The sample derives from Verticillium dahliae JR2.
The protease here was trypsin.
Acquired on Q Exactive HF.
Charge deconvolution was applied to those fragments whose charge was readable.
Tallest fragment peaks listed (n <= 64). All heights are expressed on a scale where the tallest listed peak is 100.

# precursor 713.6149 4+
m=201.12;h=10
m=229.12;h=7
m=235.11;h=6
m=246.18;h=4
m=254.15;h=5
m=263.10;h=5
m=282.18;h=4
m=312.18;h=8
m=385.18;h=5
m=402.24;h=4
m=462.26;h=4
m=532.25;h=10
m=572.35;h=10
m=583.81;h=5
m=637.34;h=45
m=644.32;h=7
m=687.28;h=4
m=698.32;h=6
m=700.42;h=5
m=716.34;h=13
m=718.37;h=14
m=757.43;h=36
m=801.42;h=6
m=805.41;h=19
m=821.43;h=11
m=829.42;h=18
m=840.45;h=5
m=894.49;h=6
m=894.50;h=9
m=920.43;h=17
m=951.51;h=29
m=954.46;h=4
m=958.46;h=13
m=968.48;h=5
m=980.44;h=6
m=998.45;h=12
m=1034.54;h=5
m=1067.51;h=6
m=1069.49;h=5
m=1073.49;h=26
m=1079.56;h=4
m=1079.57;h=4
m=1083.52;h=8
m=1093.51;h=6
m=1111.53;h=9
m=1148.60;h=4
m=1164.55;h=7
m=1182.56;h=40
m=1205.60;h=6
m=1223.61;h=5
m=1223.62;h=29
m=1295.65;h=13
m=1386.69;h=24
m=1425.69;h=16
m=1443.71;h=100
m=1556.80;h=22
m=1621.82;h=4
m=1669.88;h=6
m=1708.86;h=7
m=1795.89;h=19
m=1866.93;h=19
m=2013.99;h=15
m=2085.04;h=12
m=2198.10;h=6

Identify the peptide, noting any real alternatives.
LDYFKDDTLALIGYGSQGHGQGLNLR
Confidence in the match: 99%
Alternatives: none in contention

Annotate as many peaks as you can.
{"402.24": "y3", "572.35": "y5", "700.42": "y6", "757.43": "y7", "894.49": "y8", "951.51": "y9", "1079.57": "y10", "583.81": "y11++", "1223.62": "y12", "1386.69": "y13", "1443.71": "y14", "1556.80": "y15", "1669.88": "y16", "229.12": "b2", "998.45": "b8", "1111.53": "b9", "1182.56": "b10", "1295.65": "b11", "1148.60": "y11-H2O", "1205.60": "y12-H2O", "1425.69": "y14-H2O", "980.44": "b8-H2O", "1093.51": "b9-H2O", "1164.55": "b10-H2O", "1067.51": "b20-H2O++", "201.12": "a2"}

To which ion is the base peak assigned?
The peak at m/z 1443.71 comes from y14, that is, the last 14 residues (GYGSQGHGQGLNLR), charge 1+.

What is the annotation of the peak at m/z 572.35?
Ion: y5. m/z: 572.35. Corresponds to the last 5 residues (GLNLR), charge 1+.